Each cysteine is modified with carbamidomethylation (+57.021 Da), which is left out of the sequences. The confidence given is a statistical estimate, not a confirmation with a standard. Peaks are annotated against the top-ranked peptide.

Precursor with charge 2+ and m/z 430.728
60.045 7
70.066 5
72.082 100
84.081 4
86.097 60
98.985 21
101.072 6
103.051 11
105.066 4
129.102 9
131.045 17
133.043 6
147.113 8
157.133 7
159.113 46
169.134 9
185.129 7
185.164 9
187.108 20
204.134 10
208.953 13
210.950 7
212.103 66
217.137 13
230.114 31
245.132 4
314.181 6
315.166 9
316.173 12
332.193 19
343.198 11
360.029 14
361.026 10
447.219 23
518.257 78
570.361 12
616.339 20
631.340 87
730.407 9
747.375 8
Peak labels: 147.113 y1 +K; 204.134 y2 +G; 332.193 y3 +Q; 447.219 y4 +D; 518.257 y5 +A; 631.340 y6 +L; 316.173 y6++; 730.407 y7 +V; 131.045 b1 +(carb)-S; 230.114 b2 +V; 343.198 b3 +L; 129.102 y1-H2O; 187.108 y2-NH3; 314.181 y3-H2O; 315.166 y3-NH3; 212.103 b2-H2O; 103.051 a1; 157.133 internal LA-CO; 185.129 internal LA; 60.045 imm(S); 72.082 imm(V); 84.081 imm(K-NH3); 86.097 imm(L/I); 101.072 imm(Q)
Proposed sequence: (carb)-SVLADQGK
Match confidence: 99%
Modified residues: carbamylation on the N-terminus | Chemical formula: C35H61N11O14 | Calculated mass: 859.4399 Da | From protein: Bcl-2-associated transcription factor 1 (BCLAF1, Q9NYF8) | Residues: 414-421 | Neutral mass: 859.441 Da

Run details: Origin (species): Homo sapiens. Conditions of this sample: strain: U2OS; treatment: hydroxyurea; time: 2 h; extract: His10-SUMO-2 conjugate purification (denaturing). The protease used was trypsin. Fragmented by HCD.